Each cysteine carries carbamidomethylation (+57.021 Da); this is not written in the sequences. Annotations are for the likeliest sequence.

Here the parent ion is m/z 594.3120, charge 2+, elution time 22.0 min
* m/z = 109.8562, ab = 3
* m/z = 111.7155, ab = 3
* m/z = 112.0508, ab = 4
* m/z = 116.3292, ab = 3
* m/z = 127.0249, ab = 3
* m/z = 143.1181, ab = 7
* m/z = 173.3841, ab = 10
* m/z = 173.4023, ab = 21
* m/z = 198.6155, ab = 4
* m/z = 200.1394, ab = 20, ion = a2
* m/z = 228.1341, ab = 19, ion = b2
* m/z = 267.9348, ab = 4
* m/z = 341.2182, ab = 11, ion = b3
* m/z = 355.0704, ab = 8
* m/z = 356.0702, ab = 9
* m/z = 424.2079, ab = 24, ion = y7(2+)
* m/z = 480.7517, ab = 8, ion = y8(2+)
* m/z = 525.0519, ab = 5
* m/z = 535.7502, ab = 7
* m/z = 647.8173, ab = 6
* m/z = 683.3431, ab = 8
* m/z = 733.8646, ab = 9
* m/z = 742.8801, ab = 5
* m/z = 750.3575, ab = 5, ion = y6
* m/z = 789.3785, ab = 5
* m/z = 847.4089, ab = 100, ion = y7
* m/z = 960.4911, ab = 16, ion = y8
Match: NLLPTSHSYR
Certainty: moderate, 75%

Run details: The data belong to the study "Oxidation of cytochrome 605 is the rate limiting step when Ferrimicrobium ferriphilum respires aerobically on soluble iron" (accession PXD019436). Species of origin: Ferrimicrobium acidiphilum DSM 19497. Experimental condition: run type: fraction series; strain: DSM 19497; material: cells; fraction: basic reverse phase fraction 09. Proteolytic enzyme: trypsin. Precursors were fragmented using HCD; instrument: Orbitrap Fusion.